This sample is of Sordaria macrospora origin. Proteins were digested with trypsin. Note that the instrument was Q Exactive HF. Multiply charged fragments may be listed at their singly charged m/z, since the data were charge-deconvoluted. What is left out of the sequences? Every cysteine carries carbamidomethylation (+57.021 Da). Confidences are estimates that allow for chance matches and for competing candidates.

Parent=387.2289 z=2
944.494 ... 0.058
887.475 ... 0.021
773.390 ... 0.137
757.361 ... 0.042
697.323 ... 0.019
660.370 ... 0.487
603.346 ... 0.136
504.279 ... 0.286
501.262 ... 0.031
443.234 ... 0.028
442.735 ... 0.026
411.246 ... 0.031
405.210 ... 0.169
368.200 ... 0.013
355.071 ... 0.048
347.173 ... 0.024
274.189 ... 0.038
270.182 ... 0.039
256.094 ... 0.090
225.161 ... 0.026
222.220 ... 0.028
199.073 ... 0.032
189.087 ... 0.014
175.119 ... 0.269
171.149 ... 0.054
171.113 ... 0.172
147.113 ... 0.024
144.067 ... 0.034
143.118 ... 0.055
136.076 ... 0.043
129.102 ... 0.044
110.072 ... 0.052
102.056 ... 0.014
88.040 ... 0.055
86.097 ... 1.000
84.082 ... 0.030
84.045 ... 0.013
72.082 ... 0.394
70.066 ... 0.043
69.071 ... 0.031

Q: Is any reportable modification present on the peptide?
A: No.

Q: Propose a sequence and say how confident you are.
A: IGVVTER
Assignment confidence: 0.99

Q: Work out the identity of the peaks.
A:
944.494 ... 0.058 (unassigned)
887.475 ... 0.021 (unassigned)
773.390 ... 0.137 (unassigned)
757.361 ... 0.042 (unassigned)
697.323 ... 0.019 (unassigned)
660.370 ... 0.487 (y6)
603.346 ... 0.136 (y5)
504.279 ... 0.286 (y4)
501.262 ... 0.031 (unassigned)
443.234 ... 0.028 (unassigned)
442.735 ... 0.026 (unassigned)
411.246 ... 0.031 (unassigned)
405.210 ... 0.169 (y3)
368.200 ... 0.013 (unassigned)
355.071 ... 0.048 (unassigned)
347.173 ... 0.024 (unassigned)
274.189 ... 0.038 (unassigned)
270.182 ... 0.039 (b3)
256.094 ... 0.090 (unassigned)
225.161 ... 0.026 (unassigned)
222.220 ... 0.028 (unassigned)
199.073 ... 0.032 (unassigned)
189.087 ... 0.014 (unassigned)
175.119 ... 0.269 (y1)
171.149 ... 0.054 (unassigned)
171.113 ... 0.172 (b2)
147.113 ... 0.024 (unassigned)
144.067 ... 0.034 (unassigned)
143.118 ... 0.055 (a2)
136.076 ... 0.043 (unassigned)
129.102 ... 0.044 (unassigned)
110.072 ... 0.052 (unassigned)
102.056 ... 0.014 (imm. E)
88.040 ... 0.055 (unassigned)
86.097 ... 1.000 (imm. L/I)
84.082 ... 0.030 (unassigned)
84.045 ... 0.013 (imm. E-H2O)
72.082 ... 0.394 (imm. V)
70.066 ... 0.043 (unassigned)
69.071 ... 0.031 (unassigned)

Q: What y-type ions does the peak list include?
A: y1, y3, y4, y5 and y6.

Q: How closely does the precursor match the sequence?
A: Theoretical m/z 387.2294; mass error -1.4 ppm.